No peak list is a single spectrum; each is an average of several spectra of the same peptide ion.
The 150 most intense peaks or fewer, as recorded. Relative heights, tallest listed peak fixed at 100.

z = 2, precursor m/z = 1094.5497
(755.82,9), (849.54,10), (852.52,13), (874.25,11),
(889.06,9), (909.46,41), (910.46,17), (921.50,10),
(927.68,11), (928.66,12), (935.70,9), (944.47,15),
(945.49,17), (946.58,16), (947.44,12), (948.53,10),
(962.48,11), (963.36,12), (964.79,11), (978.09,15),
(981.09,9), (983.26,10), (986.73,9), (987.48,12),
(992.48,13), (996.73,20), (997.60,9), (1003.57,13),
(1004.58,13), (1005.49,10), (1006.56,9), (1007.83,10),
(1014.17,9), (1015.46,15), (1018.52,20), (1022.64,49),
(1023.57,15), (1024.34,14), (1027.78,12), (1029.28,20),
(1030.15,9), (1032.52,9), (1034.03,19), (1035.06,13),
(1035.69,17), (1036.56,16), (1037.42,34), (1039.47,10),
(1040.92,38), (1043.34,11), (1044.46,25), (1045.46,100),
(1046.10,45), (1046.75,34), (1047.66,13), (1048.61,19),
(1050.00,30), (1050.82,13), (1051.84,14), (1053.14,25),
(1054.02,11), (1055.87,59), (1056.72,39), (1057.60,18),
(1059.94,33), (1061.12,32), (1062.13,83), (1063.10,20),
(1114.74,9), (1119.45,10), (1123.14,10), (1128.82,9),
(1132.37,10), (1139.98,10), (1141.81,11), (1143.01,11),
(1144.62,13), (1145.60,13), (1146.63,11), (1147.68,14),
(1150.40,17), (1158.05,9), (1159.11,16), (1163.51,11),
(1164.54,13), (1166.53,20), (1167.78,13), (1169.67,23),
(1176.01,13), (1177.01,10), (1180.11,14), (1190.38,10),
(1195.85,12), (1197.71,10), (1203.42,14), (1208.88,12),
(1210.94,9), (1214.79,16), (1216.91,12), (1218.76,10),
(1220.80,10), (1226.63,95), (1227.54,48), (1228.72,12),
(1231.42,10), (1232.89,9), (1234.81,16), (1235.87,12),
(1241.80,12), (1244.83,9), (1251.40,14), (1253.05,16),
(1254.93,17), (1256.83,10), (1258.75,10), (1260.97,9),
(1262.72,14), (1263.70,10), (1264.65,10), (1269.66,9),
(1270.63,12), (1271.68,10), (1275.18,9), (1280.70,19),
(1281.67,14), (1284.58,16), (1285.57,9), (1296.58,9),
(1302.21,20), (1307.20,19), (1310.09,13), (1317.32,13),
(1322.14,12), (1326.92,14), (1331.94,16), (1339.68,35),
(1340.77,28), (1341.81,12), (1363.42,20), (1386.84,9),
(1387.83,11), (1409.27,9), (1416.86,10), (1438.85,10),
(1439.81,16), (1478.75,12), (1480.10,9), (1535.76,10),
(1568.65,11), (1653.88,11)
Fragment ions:
852.52: y8
909.46: y9
910.46: y9 13C
944.47: b8-H2O
962.48: b8
1022.64: y10
1023.57: y10 13C
1166.53: b10
1169.67: y11
1226.63: y12
1227.54: y12 13C
1339.68: y13
1340.77: y13 13C
1438.85: y14
1653.88: y16
Best hit: YNEQSQVIGFLGGIDGLYSK
Posterior probability: 90%
Share of listed intensity explained: 17% | Order not fixed by the main ion series: Y1-Q4, S5-Q6, G13-K20

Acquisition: Sample source (organism): Plasmodium falciparum. The method of fragmentation was CID. MS2 resolution: low (0.5 m/z tolerance).